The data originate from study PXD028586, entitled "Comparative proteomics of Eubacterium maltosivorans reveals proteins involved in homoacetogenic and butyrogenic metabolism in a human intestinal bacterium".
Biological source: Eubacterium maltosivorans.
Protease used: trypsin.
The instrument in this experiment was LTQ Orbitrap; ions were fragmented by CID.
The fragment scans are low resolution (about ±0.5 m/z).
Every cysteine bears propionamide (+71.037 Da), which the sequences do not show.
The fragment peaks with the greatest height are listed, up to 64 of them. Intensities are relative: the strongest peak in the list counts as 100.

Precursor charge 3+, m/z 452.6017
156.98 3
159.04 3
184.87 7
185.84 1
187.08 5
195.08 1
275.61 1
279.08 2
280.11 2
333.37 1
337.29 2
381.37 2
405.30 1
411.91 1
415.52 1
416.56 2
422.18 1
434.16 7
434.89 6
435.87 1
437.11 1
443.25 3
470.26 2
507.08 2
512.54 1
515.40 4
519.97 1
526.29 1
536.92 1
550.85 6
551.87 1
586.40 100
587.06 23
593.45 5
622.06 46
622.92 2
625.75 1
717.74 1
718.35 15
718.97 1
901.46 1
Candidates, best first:
1) LAAAQAALEIKEK (0.99)
Mods: none | Monoisotopic mass: 1354.7820 Da | Precursor error: +0.9 ppm | Explained intensity: 57% | Cleavages seen: 4 of 12 | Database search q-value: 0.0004 | Species: Eubacterium maltosivorans | Precursor neutral mass: 1354.783 Da | Stretches of unproven order: Q5-K13
Fragment annotation:
  586.40 y11++
  622.06 y12++
  550.85 y10++
  515.40 y9++